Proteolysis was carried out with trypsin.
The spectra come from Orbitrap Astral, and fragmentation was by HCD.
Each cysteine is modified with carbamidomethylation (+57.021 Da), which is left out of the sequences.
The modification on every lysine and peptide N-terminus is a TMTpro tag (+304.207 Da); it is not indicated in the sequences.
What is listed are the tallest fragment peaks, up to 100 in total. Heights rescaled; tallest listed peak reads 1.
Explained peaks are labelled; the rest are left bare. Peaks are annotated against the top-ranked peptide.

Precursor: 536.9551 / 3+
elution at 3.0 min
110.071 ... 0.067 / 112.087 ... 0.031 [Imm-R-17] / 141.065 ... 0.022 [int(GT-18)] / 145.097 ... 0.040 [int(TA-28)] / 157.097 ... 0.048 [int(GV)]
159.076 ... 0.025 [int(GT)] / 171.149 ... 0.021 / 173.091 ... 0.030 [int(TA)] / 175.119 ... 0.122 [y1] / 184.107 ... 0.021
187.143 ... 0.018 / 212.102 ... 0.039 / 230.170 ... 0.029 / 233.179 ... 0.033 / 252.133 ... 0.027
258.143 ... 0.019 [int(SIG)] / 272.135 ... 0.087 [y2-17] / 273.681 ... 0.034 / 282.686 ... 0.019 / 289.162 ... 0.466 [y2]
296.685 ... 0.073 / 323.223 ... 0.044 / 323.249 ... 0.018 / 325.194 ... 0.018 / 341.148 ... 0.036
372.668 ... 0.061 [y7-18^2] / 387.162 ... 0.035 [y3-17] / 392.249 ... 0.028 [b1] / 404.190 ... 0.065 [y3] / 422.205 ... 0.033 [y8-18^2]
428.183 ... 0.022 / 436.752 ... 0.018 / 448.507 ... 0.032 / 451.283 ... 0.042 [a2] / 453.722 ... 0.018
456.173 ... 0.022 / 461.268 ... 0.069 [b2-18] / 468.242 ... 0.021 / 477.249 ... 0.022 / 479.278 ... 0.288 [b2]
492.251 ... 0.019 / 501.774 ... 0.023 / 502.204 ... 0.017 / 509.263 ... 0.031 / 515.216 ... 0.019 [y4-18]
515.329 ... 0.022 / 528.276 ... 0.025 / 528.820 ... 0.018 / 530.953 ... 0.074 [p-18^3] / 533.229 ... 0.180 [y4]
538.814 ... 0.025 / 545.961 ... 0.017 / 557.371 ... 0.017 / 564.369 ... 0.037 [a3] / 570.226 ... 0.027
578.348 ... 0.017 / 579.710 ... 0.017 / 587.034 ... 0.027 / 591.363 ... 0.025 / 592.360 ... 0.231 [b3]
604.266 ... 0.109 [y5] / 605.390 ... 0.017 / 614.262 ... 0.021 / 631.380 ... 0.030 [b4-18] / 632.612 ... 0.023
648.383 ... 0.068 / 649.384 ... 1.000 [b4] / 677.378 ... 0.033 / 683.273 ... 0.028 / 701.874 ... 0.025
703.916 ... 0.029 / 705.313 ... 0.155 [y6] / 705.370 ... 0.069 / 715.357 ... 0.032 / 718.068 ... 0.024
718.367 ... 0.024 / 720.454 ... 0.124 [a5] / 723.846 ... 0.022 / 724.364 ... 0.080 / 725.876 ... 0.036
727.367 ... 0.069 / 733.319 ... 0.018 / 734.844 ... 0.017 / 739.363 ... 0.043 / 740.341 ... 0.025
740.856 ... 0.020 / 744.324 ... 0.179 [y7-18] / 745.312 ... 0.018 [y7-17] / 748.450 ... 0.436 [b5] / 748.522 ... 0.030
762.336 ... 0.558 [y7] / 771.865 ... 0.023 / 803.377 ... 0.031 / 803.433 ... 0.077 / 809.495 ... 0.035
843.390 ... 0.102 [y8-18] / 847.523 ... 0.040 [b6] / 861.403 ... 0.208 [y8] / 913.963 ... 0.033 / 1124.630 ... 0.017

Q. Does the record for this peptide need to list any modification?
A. No reportable modification.

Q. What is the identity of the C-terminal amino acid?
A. Residue: arginine (R).

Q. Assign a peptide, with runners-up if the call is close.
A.
#1 SSIGVVGTAEDNR	99%

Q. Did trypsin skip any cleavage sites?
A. None were missed.

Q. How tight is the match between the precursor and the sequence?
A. -0.3 ppm, based on a calculated m/z of 536.9553.

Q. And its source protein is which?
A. D-dopachrome decarboxylase (DDT, P30046), residues 63 to 75 (shared; other genes: 1).